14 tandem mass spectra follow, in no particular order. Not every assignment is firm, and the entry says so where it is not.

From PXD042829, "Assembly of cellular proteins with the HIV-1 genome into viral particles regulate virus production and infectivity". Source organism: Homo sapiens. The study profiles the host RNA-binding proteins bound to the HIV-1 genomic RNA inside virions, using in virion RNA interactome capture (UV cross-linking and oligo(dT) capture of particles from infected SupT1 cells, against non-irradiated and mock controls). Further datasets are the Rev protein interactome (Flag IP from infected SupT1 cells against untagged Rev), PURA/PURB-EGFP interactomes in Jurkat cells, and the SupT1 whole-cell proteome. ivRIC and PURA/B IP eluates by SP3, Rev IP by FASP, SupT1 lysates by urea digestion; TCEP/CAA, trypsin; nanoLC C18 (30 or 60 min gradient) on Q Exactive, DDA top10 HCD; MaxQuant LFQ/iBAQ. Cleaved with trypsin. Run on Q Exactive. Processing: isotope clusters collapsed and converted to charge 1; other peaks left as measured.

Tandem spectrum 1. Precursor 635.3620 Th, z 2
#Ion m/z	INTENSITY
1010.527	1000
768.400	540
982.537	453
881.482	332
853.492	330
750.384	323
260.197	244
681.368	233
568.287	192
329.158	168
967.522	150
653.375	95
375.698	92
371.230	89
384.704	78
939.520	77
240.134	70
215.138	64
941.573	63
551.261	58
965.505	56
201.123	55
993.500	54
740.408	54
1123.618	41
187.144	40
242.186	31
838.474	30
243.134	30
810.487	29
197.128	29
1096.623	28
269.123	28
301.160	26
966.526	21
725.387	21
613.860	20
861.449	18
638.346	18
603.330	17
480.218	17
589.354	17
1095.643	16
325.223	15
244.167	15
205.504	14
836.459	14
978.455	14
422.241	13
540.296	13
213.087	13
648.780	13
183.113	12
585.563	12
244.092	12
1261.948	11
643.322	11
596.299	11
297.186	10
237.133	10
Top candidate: [+43.0058]-ERPAAISIEIK
ID confidence: moderate, 75%
Alternative assignments: none found
Fragment assignments:
183.11  IS-H2O internal
201.12  IS internal
215.14  IE-CO internal
240.13  PAA internal
242.19  y2-H2O
243.13  IE internal
260.20  y2
301.16  a2
329.16  b2
371.23  y3-H2O
375.70  b7-H2O^2+
384.70  b7^2+
480.22  b4-NH3
551.26  b5-NH3
568.29  b5
589.35  y5
653.38  a6
681.37  b6
740.41  a7
750.38  b7-H2O
768.40  b7
853.49  a8
881.48  b8
941.57  y9
982.54  a9
993.50  b9-NH3
1010.53  b9
1123.62  b10

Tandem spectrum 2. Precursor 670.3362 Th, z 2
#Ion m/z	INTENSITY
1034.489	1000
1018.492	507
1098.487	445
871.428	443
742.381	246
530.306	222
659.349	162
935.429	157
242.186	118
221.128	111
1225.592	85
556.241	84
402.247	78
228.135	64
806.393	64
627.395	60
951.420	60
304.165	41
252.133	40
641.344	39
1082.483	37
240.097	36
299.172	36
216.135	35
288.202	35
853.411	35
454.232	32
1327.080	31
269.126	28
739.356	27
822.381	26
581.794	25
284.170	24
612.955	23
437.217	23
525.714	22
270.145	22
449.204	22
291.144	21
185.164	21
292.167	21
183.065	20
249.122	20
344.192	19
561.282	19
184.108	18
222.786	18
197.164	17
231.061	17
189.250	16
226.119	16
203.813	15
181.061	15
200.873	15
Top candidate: IKFEM[+31.9898]EQNLR
ID confidence: high, 90%
Alternative assignments: none found
PTMs: dioxidation on M5
Share of listed intensity explained: 25%
Backbone bonds with an ion: 7 of 9
Fragment assignments:
242.19  b2
288.20  y2
402.25  y3
530.31  y4
641.34  y5-H2O
659.35  y5
822.38  y6
951.42  y7
1098.49  y8

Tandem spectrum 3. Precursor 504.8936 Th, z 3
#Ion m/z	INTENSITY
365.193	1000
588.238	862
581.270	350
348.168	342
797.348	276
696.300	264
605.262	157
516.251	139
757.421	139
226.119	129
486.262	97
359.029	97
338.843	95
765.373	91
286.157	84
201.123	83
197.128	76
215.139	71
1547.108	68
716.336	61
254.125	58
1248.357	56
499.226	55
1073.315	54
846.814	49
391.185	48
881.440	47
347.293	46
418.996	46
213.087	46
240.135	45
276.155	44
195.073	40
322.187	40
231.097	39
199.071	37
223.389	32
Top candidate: NRDSDKTDTDW[+3.9949]R
ID confidence: low, 40%
Alternative assignments: none found
Fragment assignments:
254.13  b2-NH3
348.17  y2-NH3
365.19  y2
499.23  precursor-NH3^3+
581.27  y4
588.24  b5
696.30  y5
716.34  b6
797.35  y6

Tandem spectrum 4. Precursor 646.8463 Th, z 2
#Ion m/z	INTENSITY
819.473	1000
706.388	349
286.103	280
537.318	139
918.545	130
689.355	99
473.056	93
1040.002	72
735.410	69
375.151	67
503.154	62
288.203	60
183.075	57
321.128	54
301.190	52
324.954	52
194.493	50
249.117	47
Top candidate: SSEAVIW[+3.9949]EVLR
ID confidence: low, 40%
Alternative assignments: none found
Fragment assignments:
286.10  b3-H2O
288.20  y2
375.15  b4
689.36  y5-NH3
706.39  y5
819.47  y6
918.55  y7

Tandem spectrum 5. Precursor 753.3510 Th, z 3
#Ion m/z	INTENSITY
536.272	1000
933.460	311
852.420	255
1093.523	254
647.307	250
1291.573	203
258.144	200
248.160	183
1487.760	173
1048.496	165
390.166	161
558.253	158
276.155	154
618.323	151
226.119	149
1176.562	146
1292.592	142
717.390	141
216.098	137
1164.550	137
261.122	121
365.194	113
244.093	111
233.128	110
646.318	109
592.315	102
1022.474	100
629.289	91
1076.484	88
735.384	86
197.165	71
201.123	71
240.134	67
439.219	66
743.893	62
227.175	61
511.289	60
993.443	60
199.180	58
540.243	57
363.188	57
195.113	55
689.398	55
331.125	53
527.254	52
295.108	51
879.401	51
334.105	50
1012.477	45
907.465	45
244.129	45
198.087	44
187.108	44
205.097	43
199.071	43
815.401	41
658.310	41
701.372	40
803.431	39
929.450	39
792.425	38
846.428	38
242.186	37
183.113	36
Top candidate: KLGEM[+15.9949]W[+3.9949]NNTAADDKQPYEK
ID confidence: high, 85%
Alternative assignments: none found
PTMs: oxidation on M5 and oxidation to kynurenine on W6
Share of listed intensity explained: 46%
Backbone bonds with an ion: 11 of 18
Fragment assignments:
226.12  TAA-H2O internal
242.19  b2
244.13  TAA internal
258.14  y2-H2O
276.16  y2
334.11  GEM[+15.9949] internal
390.17  PYE internal
439.22  y3
511.29  b5-CH4SO
536.27  y4
558.25  b5-NH3
646.32  y5-H2O
647.31  y5-NH3
792.43  y6
815.40  b7-CH4SO
879.40  b7
907.47  y7
929.45  b8-CH4SO
993.44  b8
1022.47  y8
1076.48  b9-H2O
1093.52  y9
1164.55  y10

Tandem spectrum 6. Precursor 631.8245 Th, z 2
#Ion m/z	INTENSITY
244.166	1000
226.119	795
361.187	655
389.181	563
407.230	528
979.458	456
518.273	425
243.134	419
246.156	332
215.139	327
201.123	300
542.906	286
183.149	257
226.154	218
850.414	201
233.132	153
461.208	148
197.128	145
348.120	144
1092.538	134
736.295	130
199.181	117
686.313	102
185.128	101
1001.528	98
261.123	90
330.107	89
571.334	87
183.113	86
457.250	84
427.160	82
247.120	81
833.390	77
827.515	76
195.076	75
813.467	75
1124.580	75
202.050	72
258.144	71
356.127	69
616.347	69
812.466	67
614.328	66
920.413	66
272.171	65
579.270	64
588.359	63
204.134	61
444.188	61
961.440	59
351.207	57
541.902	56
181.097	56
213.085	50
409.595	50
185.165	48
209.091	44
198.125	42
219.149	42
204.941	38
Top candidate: VAIEW[+31.9898]PGAYPK
ID confidence: high, 90%
Alternative assignments: none found
PTMs: dioxidation on W5
Share of listed intensity explained: 40%
Backbone bonds with an ion: 5 of 10
Fragment assignments:
226.12  PGA internal
226.15  y2-H2O
244.17  y2
389.18  PGAY internal
407.23  y3
444.19  W[+31.9898]PGA internal
833.39  y7-NH3
850.41  y7
961.44  y8-H2O
979.46  y8
1092.54  y9

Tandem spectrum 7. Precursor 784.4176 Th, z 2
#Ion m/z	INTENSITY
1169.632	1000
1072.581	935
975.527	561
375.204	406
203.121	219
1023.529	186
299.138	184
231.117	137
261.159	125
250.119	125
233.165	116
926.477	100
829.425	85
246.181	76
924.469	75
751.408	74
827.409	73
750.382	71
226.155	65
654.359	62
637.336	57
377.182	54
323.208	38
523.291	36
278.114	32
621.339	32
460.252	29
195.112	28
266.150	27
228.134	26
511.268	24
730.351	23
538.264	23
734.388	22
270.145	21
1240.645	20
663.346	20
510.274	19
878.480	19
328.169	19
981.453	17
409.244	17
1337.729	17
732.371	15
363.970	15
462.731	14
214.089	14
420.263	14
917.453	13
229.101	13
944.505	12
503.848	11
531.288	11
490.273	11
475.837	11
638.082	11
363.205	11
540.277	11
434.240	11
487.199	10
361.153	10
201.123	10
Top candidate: VMPAPPPKENAW[+3.9949]VK
ID confidence: high, 85%
Alternative assignments: none found
PTMs: oxidation to kynurenine on W12
Share of listed intensity explained: 62%
Backbone bonds with an ion: 9 of 13
Fragment assignments:
195.11  PP internal
203.12  a2
226.16  PK internal
229.10  MP internal
231.12  b2
246.18  y2
266.15  PAP internal
323.21  PPK internal
328.17  b3
363.21  PAPP internal
420.26  PPPK internal
490.27  y4-NH3
540.28  PKENA internal
621.34  y5
637.34  PPKENA internal
663.35  PPPKEN internal
730.35  PKENAW[+3.9949] internal
732.37  y6-H2O
750.38  y6
878.48  y7
975.53  y8
1072.58  y9
1169.63  y10
1337.73  y12

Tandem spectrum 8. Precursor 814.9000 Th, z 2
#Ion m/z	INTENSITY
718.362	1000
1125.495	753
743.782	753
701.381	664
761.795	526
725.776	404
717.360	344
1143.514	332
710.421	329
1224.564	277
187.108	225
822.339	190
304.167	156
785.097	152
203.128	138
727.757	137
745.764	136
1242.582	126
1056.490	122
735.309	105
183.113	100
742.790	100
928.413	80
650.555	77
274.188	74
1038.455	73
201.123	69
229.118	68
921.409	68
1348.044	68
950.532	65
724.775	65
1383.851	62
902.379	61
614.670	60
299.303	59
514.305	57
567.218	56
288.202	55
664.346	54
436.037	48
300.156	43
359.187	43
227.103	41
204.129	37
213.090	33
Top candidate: LW[+3.9949]SVDHGEQSVVTAP
ID confidence: low, 40%
Alternative assignments: none found
Fragment assignments:
187.11  y2
304.17  b2
701.38  y7
928.41  b8
1038.46  b9-H2O
1056.49  b9
1125.50  b10-H2O
1143.51  b10
1224.56  b11-H2O
1242.58  b11

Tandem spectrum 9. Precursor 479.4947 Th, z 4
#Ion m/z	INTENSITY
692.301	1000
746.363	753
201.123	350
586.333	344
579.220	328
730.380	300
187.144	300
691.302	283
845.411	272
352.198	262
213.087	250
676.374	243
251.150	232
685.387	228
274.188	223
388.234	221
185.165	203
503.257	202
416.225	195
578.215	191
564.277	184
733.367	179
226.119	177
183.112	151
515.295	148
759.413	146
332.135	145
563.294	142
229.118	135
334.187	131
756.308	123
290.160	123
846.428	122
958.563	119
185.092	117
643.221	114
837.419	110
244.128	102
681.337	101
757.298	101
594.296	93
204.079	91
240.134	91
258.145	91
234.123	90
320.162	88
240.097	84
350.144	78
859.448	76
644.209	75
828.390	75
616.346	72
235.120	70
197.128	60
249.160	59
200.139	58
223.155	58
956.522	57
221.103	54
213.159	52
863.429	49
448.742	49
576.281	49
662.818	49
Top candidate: TLHPDLGTDKDKEQW[+3.9949]K
ID confidence: low, 40%
Alternative assignments: none found
Fragment assignments:
187.14  a2
197.13  b2-H2O
320.16  y2-NH3
334.19  b3-H2O
352.20  b3
564.28  b5
576.28  y4-H2O
594.30  y4
837.42  y6

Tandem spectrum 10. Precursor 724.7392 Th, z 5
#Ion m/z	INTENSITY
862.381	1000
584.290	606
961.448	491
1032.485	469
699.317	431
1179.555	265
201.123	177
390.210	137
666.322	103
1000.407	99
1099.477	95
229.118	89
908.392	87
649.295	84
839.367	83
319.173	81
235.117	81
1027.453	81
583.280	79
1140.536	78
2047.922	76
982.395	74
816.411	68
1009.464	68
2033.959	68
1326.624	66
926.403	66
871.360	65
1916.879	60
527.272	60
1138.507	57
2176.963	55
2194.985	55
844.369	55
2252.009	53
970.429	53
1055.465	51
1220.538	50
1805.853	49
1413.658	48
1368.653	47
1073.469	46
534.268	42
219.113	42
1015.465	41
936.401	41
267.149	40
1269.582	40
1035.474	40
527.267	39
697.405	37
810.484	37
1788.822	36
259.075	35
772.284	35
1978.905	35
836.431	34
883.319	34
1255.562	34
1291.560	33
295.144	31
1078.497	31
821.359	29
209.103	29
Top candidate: VEM[+15.9949]EDAHTAVVGIPHGLEDW[+3.9949]SFFAVYDGHAGSR
ID confidence: moderate, 80%
Alternative assignments: none found
Fragment assignments:
201.12  a2
209.10  AH internal
219.11  FA internal
229.12  b2
235.12  PH internal
267.15  FF-CO internal
295.14  FF internal
319.17  y3
390.21  y4
527.27  y5
534.27  PHGLE internal
584.29  y6
649.30  PHGLED internal
699.32  y7
844.37  y8-H2O
862.38  y8
936.40  b9-CH4SO
961.45  y9
982.40  b9-H2O
1000.41  b9
1009.46  y18^2+
1015.47  y10-NH3
1032.49  y10
1035.47  b10-CH4SO
1099.48  b10
1179.56  y11
1255.56  b12
1326.62  y12
1368.65  b13
1413.66  y13
2252.01  y20

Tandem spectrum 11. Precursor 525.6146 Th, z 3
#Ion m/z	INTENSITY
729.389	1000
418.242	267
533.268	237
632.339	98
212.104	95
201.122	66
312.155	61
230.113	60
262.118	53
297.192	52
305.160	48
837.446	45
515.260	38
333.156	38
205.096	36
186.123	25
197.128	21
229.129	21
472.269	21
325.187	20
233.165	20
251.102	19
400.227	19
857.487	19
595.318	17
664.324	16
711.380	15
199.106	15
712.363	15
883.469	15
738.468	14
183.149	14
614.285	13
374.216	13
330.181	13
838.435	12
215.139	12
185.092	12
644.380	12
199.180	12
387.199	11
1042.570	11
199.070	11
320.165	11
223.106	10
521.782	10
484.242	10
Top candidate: unknown

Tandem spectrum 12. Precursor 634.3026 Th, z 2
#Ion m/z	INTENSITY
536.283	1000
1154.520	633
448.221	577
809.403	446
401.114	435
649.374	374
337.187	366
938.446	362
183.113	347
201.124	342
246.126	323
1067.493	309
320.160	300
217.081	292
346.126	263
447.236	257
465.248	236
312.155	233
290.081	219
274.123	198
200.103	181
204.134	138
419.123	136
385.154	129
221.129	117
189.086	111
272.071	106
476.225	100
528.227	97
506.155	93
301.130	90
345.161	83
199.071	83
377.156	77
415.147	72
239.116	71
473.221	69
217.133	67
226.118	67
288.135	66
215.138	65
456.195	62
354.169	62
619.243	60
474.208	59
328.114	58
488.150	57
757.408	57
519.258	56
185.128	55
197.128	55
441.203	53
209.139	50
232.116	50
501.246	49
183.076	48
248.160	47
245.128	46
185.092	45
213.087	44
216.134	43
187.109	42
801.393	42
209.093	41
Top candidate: ISEEC[+57.0215]IAQW[+3.9949]K
ID confidence: high, 90%
Alternative assignments: none found
PTMs: carbamidomethylation on C5 and oxidation to kynurenine on W9
Share of listed intensity explained: 81%
Backbone bonds with an ion: 8 of 9
Fragment assignments:
183.11  b2-H2O
185.13  IA internal
189.09  SE-CO internal
199.07  SE-H2O internal
200.10  AQ internal
201.12  b2
217.08  SE internal
246.13  C[+57.0215]I-CO internal
272.07  EC[+57.0215]-H2O internal
274.12  C[+57.0215]I internal
290.08  EC[+57.0215] internal
312.16  b3-H2O
320.16  y2-NH3
328.11  SEE-H2O internal
337.19  y2
345.16  C[+57.0215]IA internal
346.13  SEE internal
401.11  EEC[+57.0215]-H2O internal
419.12  EEC[+57.0215] internal
441.20  b4-H2O
447.24  y3-H2O
448.22  y3-NH3
465.25  y3
473.22  C[+57.0215]IAQ internal
474.21  EC[+57.0215]IA internal
506.16  SEEC[+57.0215] internal
519.26  y4-NH3
536.28  y4
619.24  b5
649.37  y5
809.40  y6
938.45  y7
1067.49  y8
1154.52  y9

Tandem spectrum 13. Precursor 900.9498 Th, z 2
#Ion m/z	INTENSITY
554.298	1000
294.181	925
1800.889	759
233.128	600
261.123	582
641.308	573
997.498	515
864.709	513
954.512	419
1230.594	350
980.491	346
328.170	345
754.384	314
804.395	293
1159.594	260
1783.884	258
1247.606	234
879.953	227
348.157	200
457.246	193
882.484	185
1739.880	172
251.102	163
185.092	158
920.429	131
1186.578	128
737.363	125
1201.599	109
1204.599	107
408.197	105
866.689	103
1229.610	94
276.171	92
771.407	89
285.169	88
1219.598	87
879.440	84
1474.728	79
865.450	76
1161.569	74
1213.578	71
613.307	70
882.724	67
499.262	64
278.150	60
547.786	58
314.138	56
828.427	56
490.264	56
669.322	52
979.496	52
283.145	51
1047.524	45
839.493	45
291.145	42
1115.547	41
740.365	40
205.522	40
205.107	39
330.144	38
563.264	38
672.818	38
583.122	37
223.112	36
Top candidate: [+43.0058]-QRPSEIKDYSPYFK
ID confidence: high, 90%
Alternative assignments: none found
PTMs: carbamylation on the N-terminus
Share of listed intensity explained: 69%
Backbone bonds with an ion: 8 of 13
Fragment assignments:
185.09  PS internal
233.13  PY-CO internal
251.10  YS internal
261.12  PY internal
276.17  y2-H2O
294.18  y2
328.17  b2
330.14  YSP-H2O internal
348.16  YSP internal
408.20  b3-NH3
457.25  y3
499.26  b8^2+
554.30  y4
613.31  a5
641.31  b5
672.82  b11^2+
737.36  y12^2+
754.38  b6
804.40  y6
865.45  b7-NH3
882.48  b7
979.50  b8-H2O
980.49  b8-NH3
997.50  b8
1047.52  y8
1229.61  b10-H2O
1230.59  b10-NH3
1247.61  b10
1800.89  precursor

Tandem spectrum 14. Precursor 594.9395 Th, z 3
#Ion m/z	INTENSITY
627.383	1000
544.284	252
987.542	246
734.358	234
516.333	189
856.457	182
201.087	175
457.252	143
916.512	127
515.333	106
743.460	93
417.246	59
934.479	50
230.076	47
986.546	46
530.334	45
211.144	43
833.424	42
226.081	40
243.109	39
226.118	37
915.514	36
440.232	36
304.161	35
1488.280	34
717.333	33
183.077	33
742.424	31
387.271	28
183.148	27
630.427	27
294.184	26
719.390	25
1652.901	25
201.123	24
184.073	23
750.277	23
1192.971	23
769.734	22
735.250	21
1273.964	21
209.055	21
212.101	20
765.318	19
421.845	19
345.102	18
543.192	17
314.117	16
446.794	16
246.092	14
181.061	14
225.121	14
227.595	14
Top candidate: NQYDNDVTVW[+3.9949]SPQGR
ID confidence: high, 90%
Alternative assignments: none found
PTMs: oxidation to kynurenine on W10
Share of listed intensity explained: 22%
Backbone bonds with an ion: 7 of 14
Fragment assignments:
226.08  b2-NH3
243.11  b2
345.10  DND internal
457.25  y4
544.28  y5
717.33  y6-NH3
734.36  y6
750.28  b6
833.42  y7
934.48  y8